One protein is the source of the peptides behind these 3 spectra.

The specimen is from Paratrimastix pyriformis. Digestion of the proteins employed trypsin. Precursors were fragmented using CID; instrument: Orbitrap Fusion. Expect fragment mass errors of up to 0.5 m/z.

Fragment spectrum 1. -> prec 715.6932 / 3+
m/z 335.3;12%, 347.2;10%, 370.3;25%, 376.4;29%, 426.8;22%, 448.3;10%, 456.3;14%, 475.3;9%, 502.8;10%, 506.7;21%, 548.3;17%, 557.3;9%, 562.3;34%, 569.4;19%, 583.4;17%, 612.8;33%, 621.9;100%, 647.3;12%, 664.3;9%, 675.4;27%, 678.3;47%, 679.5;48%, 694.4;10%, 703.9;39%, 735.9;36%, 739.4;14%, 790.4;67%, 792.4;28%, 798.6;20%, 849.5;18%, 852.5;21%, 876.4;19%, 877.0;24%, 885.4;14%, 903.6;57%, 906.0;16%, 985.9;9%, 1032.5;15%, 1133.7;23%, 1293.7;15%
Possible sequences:
- [TMT6plex]-THDGVLC[Carbamidomethyl]TEIDLNLC[Carbamidomethyl]R	0.99
Explained peaks: y2 (335.3), b5^2 (370.3), b6^2 (426.8), y3 (448.3), b7^2 (506.7), b8-H2O^2 (548.3), b8^2 (557.3), y4 (562.3), b3 (583.4), b9-H2O^2 (612.8), b9^2 (621.9), y10^2 (647.3), y5 (675.4), b10^2 (678.3), y11^2 (703.9), b11^2 (735.9), b5 (739.4), y6 (790.4), b12^2 (792.4), b13^2 (849.5), b6 (852.5), y7 (903.6), b14^2 (906.0), b15^2 (985.9), y8 (1032.5), y9 (1133.7), y10 (1293.7)

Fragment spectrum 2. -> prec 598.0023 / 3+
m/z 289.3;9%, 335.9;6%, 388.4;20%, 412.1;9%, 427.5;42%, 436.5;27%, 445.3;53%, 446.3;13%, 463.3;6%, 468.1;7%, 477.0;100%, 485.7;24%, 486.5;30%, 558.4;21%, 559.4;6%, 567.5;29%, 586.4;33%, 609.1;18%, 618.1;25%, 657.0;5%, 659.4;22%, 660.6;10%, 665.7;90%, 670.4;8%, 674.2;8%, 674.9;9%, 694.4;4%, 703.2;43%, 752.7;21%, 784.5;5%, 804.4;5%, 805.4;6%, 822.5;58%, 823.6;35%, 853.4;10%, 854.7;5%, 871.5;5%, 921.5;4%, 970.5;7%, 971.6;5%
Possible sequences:
- [TMT6plex]-NAAIANSVYTIGVNR	0.99
Explained peaks: y2 (289.3), y3 (388.4), y7^2 (412.1), b7-H2O^2 (427.5), b7^2 (436.5), y4 (445.3), y4 iso1 (446.3), b8-H2O^2 (477.0), b8^2 (485.7), b3 (486.5), y5 (558.4), y5 iso1 (559.4), b9^2 (567.5), b10-H2O^2 (609.1), b10^2 (618.1), y6 (659.4), y6 iso1 (660.6), b11-H2O^2 (665.7), b5 (670.4), b12^2 (703.2), b13^2 (752.7), b6 (784.5), y7 (822.5), y7 iso1 (823.6), b7-H2O (853.4), b7 (871.5), y8 (921.5), b8 (970.5), b8 iso1 (971.6)

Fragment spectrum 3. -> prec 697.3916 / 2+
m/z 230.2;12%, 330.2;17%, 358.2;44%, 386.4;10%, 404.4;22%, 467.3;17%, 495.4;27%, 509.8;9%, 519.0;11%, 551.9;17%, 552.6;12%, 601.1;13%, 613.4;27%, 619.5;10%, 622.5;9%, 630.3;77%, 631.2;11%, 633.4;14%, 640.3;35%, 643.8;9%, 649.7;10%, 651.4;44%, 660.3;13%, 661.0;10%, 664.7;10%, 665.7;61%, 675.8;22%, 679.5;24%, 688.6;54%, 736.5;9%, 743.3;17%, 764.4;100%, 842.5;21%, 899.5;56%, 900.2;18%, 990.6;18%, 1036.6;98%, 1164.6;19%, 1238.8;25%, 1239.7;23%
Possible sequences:
- [TMT6plex]-QHGVIPEQTR	0.99
Explained peaks: a1 (330.2), b1 (358.2), y3 (404.4), a2 (467.3), b2 (495.4), y9-H2O^2 (509.8), y9^2 (519.0), y5-NH3 (613.4), y5 (630.3), y5 iso1 (631.2), b4-H2O (633.4), b4 (651.4), p-H2O^2 (688.6), a5 (736.5), y6 (743.3), b5 (764.4), y7 (842.5), y8 (899.5), b7 (990.6), y9 (1036.6)

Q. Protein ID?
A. Beta-alanine synthase (PAPYR_7641, A0ABQ8UCJ0).

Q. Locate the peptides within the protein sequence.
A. QHGVIPEQTR (61-70), NAAIANSVYTIGVNR (277-291), THDGVLCTEIDLNLCR (336-351).

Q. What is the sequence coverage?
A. covered=41; length=410 residues; coverage=10%